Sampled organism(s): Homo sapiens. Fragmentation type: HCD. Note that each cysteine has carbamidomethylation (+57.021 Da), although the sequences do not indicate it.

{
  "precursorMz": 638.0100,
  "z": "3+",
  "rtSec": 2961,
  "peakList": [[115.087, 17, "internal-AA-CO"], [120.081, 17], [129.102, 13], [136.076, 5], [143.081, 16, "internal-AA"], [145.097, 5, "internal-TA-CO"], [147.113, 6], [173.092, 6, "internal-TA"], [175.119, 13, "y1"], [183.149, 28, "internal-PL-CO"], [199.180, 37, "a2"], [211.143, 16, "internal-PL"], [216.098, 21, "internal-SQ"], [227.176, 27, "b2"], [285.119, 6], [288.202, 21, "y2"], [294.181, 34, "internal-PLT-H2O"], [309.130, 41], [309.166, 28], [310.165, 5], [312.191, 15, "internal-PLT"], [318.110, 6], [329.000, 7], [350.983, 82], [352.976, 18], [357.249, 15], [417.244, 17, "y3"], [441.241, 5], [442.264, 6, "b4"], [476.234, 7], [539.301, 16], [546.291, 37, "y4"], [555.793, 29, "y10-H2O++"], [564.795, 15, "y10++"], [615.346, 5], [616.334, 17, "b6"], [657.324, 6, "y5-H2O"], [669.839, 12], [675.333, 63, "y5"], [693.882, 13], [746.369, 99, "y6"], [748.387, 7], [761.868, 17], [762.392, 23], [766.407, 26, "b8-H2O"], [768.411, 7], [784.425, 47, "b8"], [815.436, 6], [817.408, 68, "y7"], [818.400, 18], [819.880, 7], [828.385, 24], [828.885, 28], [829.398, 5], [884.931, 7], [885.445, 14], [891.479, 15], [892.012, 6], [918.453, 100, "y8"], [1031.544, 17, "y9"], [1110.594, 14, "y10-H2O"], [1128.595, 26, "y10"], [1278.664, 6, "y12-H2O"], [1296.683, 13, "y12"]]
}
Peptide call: LLSQSSPAPLTAAEEELR
P(correct): 90%
Other possibilities: none in contention
Mods: none
Molecular formula: C82H138N22O30
Calculated mass: 1910.9949 Da
Explained intensity: 64%
Cleavages seen: 13 of 17
Measured neutral mass: 1911.008 Da